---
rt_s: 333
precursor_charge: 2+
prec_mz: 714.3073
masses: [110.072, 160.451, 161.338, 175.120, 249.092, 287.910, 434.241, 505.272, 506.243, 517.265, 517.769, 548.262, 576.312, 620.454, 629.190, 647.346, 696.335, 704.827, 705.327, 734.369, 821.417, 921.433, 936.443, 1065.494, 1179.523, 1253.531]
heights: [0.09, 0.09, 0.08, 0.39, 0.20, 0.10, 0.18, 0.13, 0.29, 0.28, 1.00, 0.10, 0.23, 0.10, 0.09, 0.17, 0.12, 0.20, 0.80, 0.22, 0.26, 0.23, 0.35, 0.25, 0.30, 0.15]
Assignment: M(+15.99)TNEDSSAAATASR
ID confidence: secure, 99%
Formula: C53H90N18O26S
Calculated mass: 1426.5994 Da
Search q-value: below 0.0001
Organism: Acididesulfobacillus acetoxydans
Observed mass: 1426.600 Da
Order taken from the database: M1-T2, T11-S13
Labelled peaks:
y1 175.120
y10 936.443
y12 1179.523
y9 821.417
y11 1065.494
y6 576.312
y8 734.369
b2 249.092
y4 434.241
y7 647.346
y5 505.272

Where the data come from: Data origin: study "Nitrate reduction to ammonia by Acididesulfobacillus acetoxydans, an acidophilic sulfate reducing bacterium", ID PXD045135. The sample was prepared from Acididesulfobacillus acetoxydans. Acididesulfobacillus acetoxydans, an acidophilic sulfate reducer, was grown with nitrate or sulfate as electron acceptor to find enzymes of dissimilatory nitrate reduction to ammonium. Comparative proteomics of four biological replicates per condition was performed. Sample conditions: strain: DSM 29876; material: cells; medium: anoxic basal medium with glycerol and yeast extract; time: mid-exponential phase; treatment: nitrate as electron acceptor (20 mM nitrate). Protease used: trypsin. Precursors were fragmented using HCD; instrument: Orbitrap Exploris 480.